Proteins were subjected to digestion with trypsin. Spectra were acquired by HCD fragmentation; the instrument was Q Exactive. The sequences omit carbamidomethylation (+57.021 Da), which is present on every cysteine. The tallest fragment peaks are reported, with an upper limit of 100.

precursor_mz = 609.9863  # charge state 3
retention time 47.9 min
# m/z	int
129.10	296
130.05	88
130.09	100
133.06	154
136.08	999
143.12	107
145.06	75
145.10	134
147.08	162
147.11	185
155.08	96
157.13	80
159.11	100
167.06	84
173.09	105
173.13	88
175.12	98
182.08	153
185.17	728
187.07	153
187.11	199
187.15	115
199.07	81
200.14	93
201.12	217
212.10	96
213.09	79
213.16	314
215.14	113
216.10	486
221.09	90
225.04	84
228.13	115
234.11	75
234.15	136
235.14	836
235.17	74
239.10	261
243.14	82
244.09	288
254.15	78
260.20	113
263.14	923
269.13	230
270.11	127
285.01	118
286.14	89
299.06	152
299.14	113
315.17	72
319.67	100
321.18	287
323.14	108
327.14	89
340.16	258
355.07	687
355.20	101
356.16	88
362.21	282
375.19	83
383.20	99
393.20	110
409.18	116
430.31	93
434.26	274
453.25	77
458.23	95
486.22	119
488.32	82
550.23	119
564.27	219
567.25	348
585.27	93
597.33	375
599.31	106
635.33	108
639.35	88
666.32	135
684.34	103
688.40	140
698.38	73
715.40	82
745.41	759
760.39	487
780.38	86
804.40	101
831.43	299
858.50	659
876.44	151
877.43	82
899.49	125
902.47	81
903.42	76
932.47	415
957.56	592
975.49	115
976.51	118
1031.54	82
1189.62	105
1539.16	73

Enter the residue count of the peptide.
It has 18 residues.

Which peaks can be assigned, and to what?
y1 at 147.11, y2 at 234.15, y3 at 321.18, y4 at 434.26, y5 at 597.33, y6 at 760.39, y7 at 831.43, y8 at 932.47, y9 at 1031.54, y11 at 1189.62, b2 at 213.16, b7 at 639.35, y1-H2O at 129.10, y1-NH3 at 130.09, y8-NH3^2 at 458.23, b9-NH3 at 780.38, a2 at 185.17, SAG internal at 216.10, VPG internal at 254.15, PGN internal at 269.13, PGNS internal at 356.16, Y immonium at 136.08

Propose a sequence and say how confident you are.
LVPGNSAGTVTAYYLSSK (0.99)

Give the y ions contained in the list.
y1, y2, y3, y4, y5, y6, y7, y8, y9 and y11.